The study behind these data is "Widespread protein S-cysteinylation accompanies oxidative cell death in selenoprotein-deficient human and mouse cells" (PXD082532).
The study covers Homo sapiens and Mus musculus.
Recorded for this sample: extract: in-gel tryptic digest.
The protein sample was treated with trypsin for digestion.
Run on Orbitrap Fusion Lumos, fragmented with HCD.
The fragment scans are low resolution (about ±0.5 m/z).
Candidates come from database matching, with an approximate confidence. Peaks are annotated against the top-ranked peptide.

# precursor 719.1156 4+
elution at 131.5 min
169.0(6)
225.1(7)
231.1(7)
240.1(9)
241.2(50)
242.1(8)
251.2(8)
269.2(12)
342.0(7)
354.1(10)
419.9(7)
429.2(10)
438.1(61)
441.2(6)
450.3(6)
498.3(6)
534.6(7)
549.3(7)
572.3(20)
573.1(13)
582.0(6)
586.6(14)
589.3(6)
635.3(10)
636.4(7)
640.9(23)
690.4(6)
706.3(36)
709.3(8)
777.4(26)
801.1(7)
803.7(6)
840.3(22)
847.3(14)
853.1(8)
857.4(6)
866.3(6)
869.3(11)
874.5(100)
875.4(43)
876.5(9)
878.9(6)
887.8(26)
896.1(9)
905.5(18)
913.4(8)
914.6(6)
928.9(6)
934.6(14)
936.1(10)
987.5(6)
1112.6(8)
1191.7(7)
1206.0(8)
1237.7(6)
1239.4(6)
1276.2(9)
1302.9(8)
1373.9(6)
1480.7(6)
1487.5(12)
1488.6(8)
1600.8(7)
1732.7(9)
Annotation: 635.3 [y6] | 706.3 [y7 +A] | 777.4 [y8 +A] | 874.5 [y9 +P] | 438.1 [y9^2] | 987.5 [y10 +I] | 1237.7 [y12 +HL] | 847.3 [y16^2] | 869.3 [y22^3] | 269.2 [b2 +[Acetyl]-LI] | 840.3 [b5 +C[Nethylmaleimide]C[Nethylmaleimide]D] | 640.9 [b9^2] | 887.8 [b13^2] | 857.4 [y9-17] | 251.2 [b2-18] | 241.2 [a2] | 875.4 [y9 13C]
Best hit: [Acetyl]-LIC[Nethylmaleimide]C[Nethylmaleimide]DILDVLDKHLIPAANTGESK (highly likely)
Modified residues: acetylation on the N-terminus, N-ethylmaleimide on C3 and N-ethylmaleimide on C4
Molecular formula: C126H205N31O41S2
Calculated mass: 2872.4351 Da
Precursor error: -0.6 ppm
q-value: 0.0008
Measured neutral mass: 2872.433 Da